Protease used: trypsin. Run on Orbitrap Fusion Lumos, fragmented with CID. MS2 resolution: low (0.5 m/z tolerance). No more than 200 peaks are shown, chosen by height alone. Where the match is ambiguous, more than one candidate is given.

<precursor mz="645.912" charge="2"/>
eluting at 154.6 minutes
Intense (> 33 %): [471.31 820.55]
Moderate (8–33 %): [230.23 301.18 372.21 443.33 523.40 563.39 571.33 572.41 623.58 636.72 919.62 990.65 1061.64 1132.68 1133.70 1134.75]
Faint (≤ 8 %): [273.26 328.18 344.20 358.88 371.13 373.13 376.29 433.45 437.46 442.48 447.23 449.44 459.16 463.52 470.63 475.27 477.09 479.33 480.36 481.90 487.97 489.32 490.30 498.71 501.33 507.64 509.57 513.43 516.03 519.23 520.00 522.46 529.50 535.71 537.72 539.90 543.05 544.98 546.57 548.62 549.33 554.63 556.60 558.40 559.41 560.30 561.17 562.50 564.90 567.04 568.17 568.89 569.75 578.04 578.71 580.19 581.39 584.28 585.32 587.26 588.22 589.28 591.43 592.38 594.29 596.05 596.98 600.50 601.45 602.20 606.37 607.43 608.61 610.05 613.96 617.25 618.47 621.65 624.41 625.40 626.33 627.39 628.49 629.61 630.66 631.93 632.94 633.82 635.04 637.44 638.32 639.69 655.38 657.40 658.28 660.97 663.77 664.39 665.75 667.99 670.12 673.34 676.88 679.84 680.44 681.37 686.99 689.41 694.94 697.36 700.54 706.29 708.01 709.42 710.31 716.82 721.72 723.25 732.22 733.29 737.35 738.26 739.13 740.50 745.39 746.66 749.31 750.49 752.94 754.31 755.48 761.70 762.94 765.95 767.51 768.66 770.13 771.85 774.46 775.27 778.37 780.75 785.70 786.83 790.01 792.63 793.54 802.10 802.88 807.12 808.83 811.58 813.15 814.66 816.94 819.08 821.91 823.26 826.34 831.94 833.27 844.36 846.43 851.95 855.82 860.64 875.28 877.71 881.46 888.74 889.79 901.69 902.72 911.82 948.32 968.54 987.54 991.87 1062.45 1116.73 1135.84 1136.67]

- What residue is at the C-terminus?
  The residue is phenylalanine (F).

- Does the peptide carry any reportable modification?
  Yes, report a TMT 6/10/11-plex tag on the N-terminus and a TMT 6/10/11-plex tag on K7.

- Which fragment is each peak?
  {"273.26": "a1", "301.18": "b1", "344.20": "a2", "372.21": "b2", "373.13": "b2 M+1", "443.33": "a3", "471.31": "b3", "523.40": "y2", "563.39": "b7 2+", "618.47": "y3-H2O", "627.39": "a5", "636.72": "prec-H2O 2+", "655.38": "b5", "740.50": "a6", "750.49": "b6-H2O", "820.55": "y5", "919.62": "y6", "990.65": "y7"}

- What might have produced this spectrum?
  (tmt)-AAVPSIK(tmt)F, 0.99

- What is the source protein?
  Phosphoglycerate kinase 1 (Pgk1, P16617), residues 42 to 49.

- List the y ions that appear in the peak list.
  y2, y5, y6 and y7.

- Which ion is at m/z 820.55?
  Ion: y5. m/z: 820.55. Corresponds to the last 5 residues (PSIKF), charge 1+.